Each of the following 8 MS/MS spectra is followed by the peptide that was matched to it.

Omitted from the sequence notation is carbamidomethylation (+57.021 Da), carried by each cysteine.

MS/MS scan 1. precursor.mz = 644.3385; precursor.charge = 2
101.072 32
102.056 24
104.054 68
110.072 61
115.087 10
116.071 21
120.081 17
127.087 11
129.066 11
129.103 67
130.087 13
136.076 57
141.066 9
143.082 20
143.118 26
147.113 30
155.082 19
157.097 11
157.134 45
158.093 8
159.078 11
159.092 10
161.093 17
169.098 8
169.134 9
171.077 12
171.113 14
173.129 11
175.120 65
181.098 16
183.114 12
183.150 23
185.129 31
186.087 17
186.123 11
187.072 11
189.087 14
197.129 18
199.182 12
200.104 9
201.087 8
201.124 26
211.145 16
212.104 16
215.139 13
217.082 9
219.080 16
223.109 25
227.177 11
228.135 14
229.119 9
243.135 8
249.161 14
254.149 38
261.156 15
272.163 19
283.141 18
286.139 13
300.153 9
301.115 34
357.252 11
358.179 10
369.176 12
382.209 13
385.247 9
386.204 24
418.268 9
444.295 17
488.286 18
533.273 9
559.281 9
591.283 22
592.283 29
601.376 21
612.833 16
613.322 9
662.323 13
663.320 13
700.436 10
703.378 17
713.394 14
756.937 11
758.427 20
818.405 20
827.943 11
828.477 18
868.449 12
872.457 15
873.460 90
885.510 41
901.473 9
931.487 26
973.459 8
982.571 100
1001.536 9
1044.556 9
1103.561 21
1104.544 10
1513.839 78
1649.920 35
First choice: SSMPGGAVLGAVGGK (strong)
Explained intensity: 18% | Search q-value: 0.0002 | Protein: Coenzyme F420 biosynthesis-associated protein (SRIMR7_17320, A0ABY3Z0T5) | Neutral mass: 1286.662 Da
Peak identities:
104.054,Imm-M
129.103,y1-H2O
130.087,y1-NH3
147.113,y1
186.123,y2-H2O
261.156,y3
488.286,y6
700.436,y8
885.510,y11
982.571,y12

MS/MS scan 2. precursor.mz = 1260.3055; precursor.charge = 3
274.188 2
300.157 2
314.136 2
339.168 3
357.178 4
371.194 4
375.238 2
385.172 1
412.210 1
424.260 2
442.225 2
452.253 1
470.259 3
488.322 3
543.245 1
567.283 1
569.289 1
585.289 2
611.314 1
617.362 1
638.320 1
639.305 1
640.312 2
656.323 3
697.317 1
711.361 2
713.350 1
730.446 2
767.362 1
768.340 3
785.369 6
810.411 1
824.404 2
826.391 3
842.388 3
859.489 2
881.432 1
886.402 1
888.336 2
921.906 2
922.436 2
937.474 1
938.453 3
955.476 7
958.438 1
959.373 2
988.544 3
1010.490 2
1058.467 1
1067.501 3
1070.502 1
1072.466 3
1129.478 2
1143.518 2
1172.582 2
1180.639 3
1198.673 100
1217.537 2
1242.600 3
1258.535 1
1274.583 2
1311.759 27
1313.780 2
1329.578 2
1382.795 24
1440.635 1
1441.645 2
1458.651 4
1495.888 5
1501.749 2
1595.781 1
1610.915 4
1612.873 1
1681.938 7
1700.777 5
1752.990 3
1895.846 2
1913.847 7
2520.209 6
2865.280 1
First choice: ELNIDAEGIDM[+15.9949]GPSPTDAALAADLALPIEELELTVR (very strong)
Explained intensity: 78% | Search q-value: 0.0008 | Protein: DNA-directed RNA polymerase subunit alpha (rpoA, A0ABY3Z5Y0) | Neutral mass: 3777.895 Da
Peak identities:
274.188,y2
300.157,internal IDA
314.136,internal PTD
339.168,b3-H2O
357.178,b3
371.194,internal AEGI
375.238,y3
385.172,internal PTDA
452.253,b4-H2O
470.259,b4
488.322,y4
567.283,b5-H2O
585.289,b5
617.362,y5
638.320,b6-H2O
639.305,b6-NH3
656.323,b6
711.361,internal PIEELE
730.446,y6
767.362,b7-H2O
768.340,b7-NH3
785.369,b7
842.388,b8
859.489,y7
937.474,b9-H2O
938.453,b9-NH3
955.476,b9
988.544,y8
1070.502,b10
1198.673,y10
1217.537,b11
1311.759,y11
1382.795,y12
1440.635,b14-H2O
1458.651,b14
1495.888,y13
1610.915,y14
1681.938,y15
1752.990,y16
1895.846,b19-H2O
1913.847,b19

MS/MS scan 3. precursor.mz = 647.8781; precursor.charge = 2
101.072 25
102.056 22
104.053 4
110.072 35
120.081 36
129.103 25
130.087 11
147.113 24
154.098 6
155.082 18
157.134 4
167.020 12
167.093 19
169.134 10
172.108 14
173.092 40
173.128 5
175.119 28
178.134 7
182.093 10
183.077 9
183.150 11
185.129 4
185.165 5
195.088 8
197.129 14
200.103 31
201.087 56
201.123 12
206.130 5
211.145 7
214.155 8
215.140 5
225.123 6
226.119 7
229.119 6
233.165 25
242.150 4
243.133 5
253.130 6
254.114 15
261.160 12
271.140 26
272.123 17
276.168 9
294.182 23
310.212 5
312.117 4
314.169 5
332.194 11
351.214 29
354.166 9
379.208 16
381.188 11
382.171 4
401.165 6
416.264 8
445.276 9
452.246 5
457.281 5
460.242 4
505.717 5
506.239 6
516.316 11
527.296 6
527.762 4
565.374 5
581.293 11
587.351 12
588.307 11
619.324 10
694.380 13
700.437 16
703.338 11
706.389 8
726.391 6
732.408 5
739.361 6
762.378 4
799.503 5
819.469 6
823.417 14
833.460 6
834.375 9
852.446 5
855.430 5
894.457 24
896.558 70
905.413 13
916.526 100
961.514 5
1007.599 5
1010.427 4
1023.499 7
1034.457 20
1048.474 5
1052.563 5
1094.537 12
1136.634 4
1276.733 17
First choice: QAAQPVLAALGQK (very strong)
Explained intensity: 30% | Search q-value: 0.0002 | Protein: Large membrane protein (SRIMR7_30230, A0ABY3Z818) | Neutral mass: 1293.742 Da
Peak identities:
101.072,a1
129.103,y1-H2O
130.087,y1-NH3
147.113,y1
172.108,a2
182.093,b2-H2O
183.077,b2-NH3
200.103,b2
242.150,internal ALG
253.130,b3-H2O
254.114,b3-NH3
271.140,b3
294.182,y6²⁺
310.212,internal PVL
332.194,y3
381.188,b4-H2O
382.171,b4-NH3
445.276,y4
516.316,y5
565.374,internal PVLAAL
587.351,y6
700.437,y7
799.503,y8
833.460,b9-NH3
896.558,y9
1007.599,y10-NH3

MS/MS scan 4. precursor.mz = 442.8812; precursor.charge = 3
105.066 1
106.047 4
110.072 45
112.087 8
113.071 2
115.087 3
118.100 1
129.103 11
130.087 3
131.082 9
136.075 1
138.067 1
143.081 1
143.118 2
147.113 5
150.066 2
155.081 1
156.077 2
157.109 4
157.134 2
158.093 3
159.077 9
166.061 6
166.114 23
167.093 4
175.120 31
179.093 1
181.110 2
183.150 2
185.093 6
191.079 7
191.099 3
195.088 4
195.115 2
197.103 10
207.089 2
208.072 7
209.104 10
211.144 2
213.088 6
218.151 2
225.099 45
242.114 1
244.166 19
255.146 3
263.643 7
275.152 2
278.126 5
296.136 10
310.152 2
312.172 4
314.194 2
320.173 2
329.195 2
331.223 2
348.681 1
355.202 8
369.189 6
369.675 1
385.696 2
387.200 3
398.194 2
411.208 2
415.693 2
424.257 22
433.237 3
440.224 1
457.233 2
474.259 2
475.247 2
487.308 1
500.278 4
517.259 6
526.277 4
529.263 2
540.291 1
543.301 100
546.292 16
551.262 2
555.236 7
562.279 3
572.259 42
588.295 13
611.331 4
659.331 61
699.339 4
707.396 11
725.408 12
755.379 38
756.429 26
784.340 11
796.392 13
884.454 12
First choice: RYHDPDPDRR (very strong)
Explained intensity: 43% | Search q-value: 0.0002 | Protein: 2-methylcitrate dehydratase (prpD, A0ABY3YSM0) | Neutral mass: 1325.622 Da
Peak identities:
110.072,Imm-H
112.087,Imm-R-NH3
136.075,Imm-Y
157.109,y1-H2O
158.093,y1-NH3
166.114,y2²⁺
175.120,y1
185.093,internal DP-CO
213.088,internal DP
263.643,y4-NH3²⁺
314.194,y2-NH3
320.173,b2
331.223,y2
369.189,y6-H2O²⁺
457.233,b3
526.277,y4-NH3
543.301,y4
555.236,b4-NH3
572.259,b4
755.379,y6
784.340,b6

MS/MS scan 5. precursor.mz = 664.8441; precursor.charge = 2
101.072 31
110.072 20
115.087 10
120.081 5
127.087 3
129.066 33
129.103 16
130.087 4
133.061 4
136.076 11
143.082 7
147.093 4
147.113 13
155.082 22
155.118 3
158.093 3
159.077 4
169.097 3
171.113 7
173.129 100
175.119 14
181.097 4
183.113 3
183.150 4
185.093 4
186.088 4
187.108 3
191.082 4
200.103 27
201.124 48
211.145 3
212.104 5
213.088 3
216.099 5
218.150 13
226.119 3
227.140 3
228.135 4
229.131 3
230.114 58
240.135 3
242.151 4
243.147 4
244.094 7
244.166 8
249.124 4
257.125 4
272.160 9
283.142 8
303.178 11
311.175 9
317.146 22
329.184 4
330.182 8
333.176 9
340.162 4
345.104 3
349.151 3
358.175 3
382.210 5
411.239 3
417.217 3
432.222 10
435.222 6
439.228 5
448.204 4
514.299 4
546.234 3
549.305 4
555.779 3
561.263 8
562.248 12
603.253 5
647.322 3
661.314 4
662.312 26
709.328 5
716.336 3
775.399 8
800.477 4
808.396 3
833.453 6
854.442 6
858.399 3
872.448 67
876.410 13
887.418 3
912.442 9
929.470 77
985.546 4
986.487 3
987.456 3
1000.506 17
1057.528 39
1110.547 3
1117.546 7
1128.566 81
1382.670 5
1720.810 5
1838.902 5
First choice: TVAGAGPLTEEGAR (very strong)
Explained intensity: 65% | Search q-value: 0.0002 | Protein: 27 kDa antigen Cfp30B (SRIMR7_35400, A0ABY3ZBA5) | Neutral mass: 1327.674 Da
Peak identities:
101.072,internal AG-CO
127.087,internal GP-CO
129.066,internal AG
155.082,internal GP
158.093,y1-NH3
171.113,internal VA
173.129,a2
175.119,y1
183.113,b2-H2O
183.150,internal PL-CO
186.088,internal GAG
200.103,internal AGA
201.124,b2
211.145,internal PL
226.119,internal AGP
228.135,internal VAG
229.131,y2-NH3
244.166,a3
257.125,internal AGAG
272.160,b3
283.142,internal GAGP
303.178,y3
311.175,b4-H2O
329.184,b4
382.210,b5-H2O
432.222,y4
439.228,b6-H2O
555.779,y12-H2O²⁺
561.263,y5
662.312,y6
775.399,y7
854.442,y8-H2O
872.448,y8
912.442,y9-NH3
929.470,y9
1000.506,y10
1057.528,y11
1110.547,y12-H2O
1128.566,y12

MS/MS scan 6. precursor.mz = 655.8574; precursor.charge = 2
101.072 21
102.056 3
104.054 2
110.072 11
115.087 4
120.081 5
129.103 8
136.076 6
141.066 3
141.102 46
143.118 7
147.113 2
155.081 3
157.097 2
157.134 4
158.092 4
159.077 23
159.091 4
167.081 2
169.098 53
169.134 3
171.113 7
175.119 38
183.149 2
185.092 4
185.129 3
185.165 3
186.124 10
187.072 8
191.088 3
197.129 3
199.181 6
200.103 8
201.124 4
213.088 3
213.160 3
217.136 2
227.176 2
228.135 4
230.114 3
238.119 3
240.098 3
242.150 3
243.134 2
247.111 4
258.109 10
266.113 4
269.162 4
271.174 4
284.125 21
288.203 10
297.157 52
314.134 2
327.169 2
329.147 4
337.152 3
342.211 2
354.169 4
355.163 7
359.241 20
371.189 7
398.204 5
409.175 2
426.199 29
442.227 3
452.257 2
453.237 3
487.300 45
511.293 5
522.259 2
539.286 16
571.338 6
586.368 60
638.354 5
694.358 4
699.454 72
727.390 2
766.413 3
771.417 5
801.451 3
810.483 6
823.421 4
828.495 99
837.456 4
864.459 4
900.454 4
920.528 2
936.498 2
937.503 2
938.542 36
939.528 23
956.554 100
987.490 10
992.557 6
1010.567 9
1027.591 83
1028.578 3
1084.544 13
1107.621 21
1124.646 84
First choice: DAPAQELVQAIR (very strong)
Explained intensity: 82% | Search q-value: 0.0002 | Protein: Transcriptional regulatory protein LiaR (liaR12, A0ABY3Z9Q3) | Neutral mass: 1309.700 Da
Peak identities:
101.072,Imm-Q
102.056,Imm-E
141.102,internal AP-CO
157.134,internal AI-CO
158.092,y1-NH3
159.077,a2
169.098,internal AP
175.119,y1
185.129,internal AI
185.165,internal LV-CO
187.072,b2
200.103,internal AQ
213.160,internal LV
228.135,internal VQ
230.114,internal QE-CO
240.098,internal QE-H2O
243.134,internal EL
258.109,internal QE
266.113,b3-H2O
271.174,y2-NH3
284.125,b3
288.203,y2
297.157,internal PAQ
327.169,a4
329.147,internal AQE
337.152,b4-H2O
342.211,y3-NH3
355.163,b4
359.241,y3
426.199,internal PAQE
442.227,internal AQEL
487.300,y4
539.286,internal PAQEL
586.368,y5
638.354,internal PAQELV
699.454,y6
810.483,y7-H2O
828.495,y7
938.542,y8-H2O
939.528,y8-NH3
956.554,y8
1010.567,y9-NH3
1027.591,y9
1107.621,y10-NH3
1124.646,y10

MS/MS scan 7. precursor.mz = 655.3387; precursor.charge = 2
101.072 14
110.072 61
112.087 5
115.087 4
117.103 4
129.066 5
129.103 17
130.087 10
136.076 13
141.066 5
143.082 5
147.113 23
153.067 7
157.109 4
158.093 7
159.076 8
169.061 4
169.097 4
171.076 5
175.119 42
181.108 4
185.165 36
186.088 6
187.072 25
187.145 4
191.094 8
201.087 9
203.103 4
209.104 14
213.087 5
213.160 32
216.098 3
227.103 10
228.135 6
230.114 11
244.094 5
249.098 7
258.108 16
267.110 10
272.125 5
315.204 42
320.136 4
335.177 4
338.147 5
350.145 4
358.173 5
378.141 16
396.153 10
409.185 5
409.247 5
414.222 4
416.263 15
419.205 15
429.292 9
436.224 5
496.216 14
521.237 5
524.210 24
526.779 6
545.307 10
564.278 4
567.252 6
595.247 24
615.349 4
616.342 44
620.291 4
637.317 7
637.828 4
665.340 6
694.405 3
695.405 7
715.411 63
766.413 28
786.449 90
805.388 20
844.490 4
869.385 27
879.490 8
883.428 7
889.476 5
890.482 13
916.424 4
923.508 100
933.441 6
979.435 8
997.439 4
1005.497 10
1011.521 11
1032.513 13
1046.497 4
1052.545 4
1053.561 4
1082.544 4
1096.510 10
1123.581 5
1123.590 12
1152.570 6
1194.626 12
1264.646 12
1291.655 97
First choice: VIVQGM[+15.9949]TGATGMK picked at isotope +1 (strong)
Explained intensity: 17% | Neutral mass: 1308.663 Da (M+1 peak)
Peak identities:
101.072,Imm-Q
129.103,y1-H2O
130.087,y1-NH3
147.113,y1
185.165,a2
213.160,b2
335.177,y3
436.224,y4
564.278,y6
665.340,y7
805.388,y9-CH4SO
869.385,y9
933.441,y10-CH4SO
979.435,y10-H2O
997.439,y10
1032.513,y11-CH4SO
1096.510,y11

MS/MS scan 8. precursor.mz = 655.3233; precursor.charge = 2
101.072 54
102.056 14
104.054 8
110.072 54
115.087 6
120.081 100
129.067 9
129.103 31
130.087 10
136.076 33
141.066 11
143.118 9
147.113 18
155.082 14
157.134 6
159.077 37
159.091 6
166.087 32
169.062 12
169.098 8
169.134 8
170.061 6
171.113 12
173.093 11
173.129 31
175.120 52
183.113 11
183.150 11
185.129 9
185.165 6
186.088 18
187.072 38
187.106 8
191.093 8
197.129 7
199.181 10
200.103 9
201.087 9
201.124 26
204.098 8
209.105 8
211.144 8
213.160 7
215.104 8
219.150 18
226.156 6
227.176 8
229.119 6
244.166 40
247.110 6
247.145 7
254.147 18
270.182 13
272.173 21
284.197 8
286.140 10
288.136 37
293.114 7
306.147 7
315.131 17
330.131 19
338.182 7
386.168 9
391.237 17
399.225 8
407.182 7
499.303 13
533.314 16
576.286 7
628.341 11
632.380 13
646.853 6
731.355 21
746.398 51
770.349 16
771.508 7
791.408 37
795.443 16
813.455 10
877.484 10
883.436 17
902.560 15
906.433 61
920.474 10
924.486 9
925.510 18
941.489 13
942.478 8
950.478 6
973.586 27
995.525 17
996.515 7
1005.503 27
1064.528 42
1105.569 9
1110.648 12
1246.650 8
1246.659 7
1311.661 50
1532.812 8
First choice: DAQAEYVAAFPK (very strong)
Explained intensity: 30% | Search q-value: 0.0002 | Protein: Carbohydrate ABC transporter, N-acetylglucosamine/diacetylchitobiose-binding protein (SRIMR7_08820, A0ABY3YW41) | Neutral mass: 1308.632 Da
Peak identities:
101.072,Imm-Q
102.056,Imm-E
120.081,Imm-F
129.103,y1-H2O
130.087,y1-NH3
136.076,Imm-Y
147.113,y1
159.077,a2
169.062,b2-H2O
187.072,b2
226.156,y2-H2O
244.166,y2
315.131,b3
386.168,b4
391.237,y3
533.314,y5
632.380,y6
795.443,y7
924.486,y8
995.525,y9
1105.569,y10-H2O

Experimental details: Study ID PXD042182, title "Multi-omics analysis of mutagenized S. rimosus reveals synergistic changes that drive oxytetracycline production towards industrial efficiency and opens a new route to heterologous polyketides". The biological source of the sample is Streptomyces rimosus subsp. rimosus. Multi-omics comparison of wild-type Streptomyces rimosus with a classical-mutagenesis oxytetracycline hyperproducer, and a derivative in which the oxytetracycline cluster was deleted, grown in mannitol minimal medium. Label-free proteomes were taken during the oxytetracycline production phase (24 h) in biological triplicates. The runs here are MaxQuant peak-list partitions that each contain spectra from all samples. The protein sample was treated with trypsin for digestion. Tandem mass spectra were obtained on Q Exactive HF. Fragments with a clear isotope pattern were recalculated as singly charged ions.